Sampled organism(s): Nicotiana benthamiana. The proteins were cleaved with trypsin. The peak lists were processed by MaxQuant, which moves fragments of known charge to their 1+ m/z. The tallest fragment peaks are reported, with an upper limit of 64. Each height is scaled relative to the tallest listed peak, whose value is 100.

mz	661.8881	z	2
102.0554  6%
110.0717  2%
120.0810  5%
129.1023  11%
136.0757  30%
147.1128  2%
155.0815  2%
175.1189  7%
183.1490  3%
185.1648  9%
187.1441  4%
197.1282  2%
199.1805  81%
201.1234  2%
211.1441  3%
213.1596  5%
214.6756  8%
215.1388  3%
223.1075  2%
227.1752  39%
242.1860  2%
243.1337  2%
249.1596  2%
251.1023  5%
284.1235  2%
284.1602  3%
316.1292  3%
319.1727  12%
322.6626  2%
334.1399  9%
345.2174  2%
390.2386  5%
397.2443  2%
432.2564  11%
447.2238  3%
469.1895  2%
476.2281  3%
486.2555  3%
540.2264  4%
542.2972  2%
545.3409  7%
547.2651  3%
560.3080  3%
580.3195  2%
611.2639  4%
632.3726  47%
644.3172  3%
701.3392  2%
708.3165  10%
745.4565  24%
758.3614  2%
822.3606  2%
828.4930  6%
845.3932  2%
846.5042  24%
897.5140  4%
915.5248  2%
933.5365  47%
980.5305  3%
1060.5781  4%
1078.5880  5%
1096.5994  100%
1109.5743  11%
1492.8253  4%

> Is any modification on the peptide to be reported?
No modifications to list.

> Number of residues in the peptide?
Its length is 12 residues.

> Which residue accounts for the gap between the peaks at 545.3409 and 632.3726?
Gap of 87.0317 observed, consistent with residue mass 87.0320 for serine (S).

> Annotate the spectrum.
y1 +R 175.1189 | y3 +GS 319.1727 | y4 +L 432.2564 | y5 +I 545.3409 | y6 +S 632.3726 | y7 +I 745.4565 | y8 +T 846.5042 | y9 +S 933.5365 | y10 +Y 1096.5994 | b2 +LI 227.1752 | b3 +Y 390.2386 | y8-H2O 828.4930 | y9-H2O 915.5248 | y10-H2O 1078.5880 | b5-H2O 560.3080 | a2 199.1805 | int(TI-CO) 187.1441 | int(TI-H2O) 197.1282 | int(IS) 201.1234 | int(TI) 215.1388 | int(YS-CO) 223.1075 | int(YS) 251.1023 | imm(Y) 136.0757

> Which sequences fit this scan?
LIYSTISILGSR (confident, 99%)

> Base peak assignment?
Peak m/z 1096.5994 -> y10: the last 10 residues (YSTISILGSR), charge 1+.

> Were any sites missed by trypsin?
Zero.